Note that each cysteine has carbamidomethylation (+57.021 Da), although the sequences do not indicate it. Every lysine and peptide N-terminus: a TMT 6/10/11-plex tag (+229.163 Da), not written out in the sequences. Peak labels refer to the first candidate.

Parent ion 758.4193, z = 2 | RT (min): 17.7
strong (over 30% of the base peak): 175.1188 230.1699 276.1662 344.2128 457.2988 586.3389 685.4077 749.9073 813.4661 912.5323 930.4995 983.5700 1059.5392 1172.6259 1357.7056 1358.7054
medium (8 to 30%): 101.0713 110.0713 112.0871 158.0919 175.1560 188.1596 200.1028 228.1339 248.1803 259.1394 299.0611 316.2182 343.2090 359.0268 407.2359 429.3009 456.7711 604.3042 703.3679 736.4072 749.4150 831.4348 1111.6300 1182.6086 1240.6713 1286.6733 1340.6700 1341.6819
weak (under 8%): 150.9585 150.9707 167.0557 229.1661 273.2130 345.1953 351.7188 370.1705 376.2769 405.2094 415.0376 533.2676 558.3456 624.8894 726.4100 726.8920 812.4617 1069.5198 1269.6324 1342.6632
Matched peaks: y1 +R at 175.1188 | y2 +T at 276.1662 | y3 +E at 405.2094 | y4 +Q at 533.2676 | y5 +A at 604.3042 | y6 +V at 703.3679 | y7 +Q at 831.4348 | y8 +V at 930.4995 | y9 +E at 1059.5392 | y10 +I at 1172.6259 | b1 +N at 344.2128 | b2 +I at 457.2988 | b3 +E at 586.3389 | b4 +V at 685.4077 | b5 +Q at 813.4661 | b6 +V at 912.5323 | b7 +A at 983.5700 | b8 +Q at 1111.6300 | b9 +E at 1240.6713 | y1-NH3 at 158.0919 | y2-NH3 at 259.1394 | a1 at 316.2182 | a2 at 429.3009 | a3 at 558.3456 | precursor-H2O^2+ at 749.4150 | precursor-NH3^2+ at 749.9073 | int(AQ) at 200.1028 | int(VQ) at 228.1339 | imm(Q) at 101.0713 | imm(R-NH3) at 112.0871 | cleaved tag at 230.1699
Leading candidate: NIEVQVAQETR
Posterior probability: 0.99
Modified residues: only the fixed ones | Monoisotopic mass: 1514.8256 Da | Precursor error: -1.0 ppm | Explained intensity: 70% | Bond coverage: 10 of 10 | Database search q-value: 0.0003 | Protein: C-Jun-amino-terminal kinase-interacting protein 4 (SPAG9, A0A8V1AMS4) | Position in protein: 316-326 | Observed mass: 1514.824 Da | Order not fixed by the main ion series: none

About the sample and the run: The sample is from Gallus gallus. Recorded for this sample: strain: specific-pathogen-free chicken; material: bursa of Fabricius; fraction: 5. Peptides were produced with trypsin as the protease. Precursors were fragmented using HCD; instrument: Q Exactive Plus.